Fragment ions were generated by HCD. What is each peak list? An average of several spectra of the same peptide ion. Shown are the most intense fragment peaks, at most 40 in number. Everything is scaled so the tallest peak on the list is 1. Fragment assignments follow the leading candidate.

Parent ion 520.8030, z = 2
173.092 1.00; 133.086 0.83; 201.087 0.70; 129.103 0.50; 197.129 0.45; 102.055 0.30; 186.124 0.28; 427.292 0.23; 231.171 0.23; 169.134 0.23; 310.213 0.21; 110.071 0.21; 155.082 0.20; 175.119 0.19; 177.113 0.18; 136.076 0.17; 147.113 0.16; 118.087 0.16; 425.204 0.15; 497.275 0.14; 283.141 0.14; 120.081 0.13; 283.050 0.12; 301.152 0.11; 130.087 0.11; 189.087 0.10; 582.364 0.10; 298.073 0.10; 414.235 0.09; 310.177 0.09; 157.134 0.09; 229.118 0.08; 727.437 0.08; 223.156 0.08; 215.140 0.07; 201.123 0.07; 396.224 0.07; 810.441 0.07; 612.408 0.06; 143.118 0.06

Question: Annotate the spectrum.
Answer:
102.06	imm. E
118.09	y1+
173.09	a2+
201.09	b2+
231.17	y2+
301.15	int DGK
310.21	int PVI
414.24	int LDGK
427.29	y4+
612.41	y6+
727.44	y7+
810.44	b8+

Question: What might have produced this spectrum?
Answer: AELDGKPVIV, probability 0.99

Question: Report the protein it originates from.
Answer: Uridine phosphorylase (udp, P12758), residues 55 to 64.

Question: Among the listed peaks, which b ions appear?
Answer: b2 and b8.